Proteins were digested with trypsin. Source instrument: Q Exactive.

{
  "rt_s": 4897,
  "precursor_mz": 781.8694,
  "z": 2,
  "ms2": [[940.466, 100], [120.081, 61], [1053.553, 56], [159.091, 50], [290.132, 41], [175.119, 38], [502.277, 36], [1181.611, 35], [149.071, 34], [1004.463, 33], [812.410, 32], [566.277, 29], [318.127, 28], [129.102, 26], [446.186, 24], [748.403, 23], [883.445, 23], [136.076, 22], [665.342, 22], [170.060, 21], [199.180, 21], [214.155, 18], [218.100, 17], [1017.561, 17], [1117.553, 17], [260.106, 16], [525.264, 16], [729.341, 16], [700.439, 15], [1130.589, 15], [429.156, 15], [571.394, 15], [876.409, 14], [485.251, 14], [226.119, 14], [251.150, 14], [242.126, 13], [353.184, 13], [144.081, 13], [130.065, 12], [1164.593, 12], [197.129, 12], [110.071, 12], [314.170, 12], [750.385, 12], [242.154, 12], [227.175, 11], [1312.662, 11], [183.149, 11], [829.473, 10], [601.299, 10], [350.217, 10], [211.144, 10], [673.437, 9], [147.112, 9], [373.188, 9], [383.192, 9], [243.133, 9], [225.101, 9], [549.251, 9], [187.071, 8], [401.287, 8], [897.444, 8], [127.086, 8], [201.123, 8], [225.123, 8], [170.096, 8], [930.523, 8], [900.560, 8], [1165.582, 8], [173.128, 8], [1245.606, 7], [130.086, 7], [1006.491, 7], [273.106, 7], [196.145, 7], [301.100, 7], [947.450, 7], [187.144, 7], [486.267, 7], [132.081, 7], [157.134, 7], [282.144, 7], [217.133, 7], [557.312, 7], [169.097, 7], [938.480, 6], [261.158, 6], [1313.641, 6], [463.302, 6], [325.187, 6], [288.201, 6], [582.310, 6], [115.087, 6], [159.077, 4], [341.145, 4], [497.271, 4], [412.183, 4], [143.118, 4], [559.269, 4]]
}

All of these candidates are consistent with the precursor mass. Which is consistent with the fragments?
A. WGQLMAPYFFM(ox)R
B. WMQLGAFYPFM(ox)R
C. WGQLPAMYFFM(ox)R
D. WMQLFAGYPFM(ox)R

Select B (WMQLGAFYPFM(ox)R). b and y ions with a match: 4 for A, 11 for B, 4 for C and 9 for D.

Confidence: 99%
Annotation:
940.47	y8-CH4SO
120.08	imm(F)
1053.55	y9-CH4SO
159.09	imm(W)
290.13	a2
175.12	y1
502.28	y4-CH4SO
1181.61	y10-CH4SO
1004.46	y8
812.41	y6-CH4SO
566.28	y4
318.13	b2
446.19	b3
883.45	y7-CH4SO
136.08	imm(Y)
665.34	y5-CH4SO
1117.55	y9
729.34	y5
429.16	b3-NH3
876.41	y6
373.19	int(MQL)
549.25	y4-NH3
1245.61	y10
947.45	y7
559.27	b4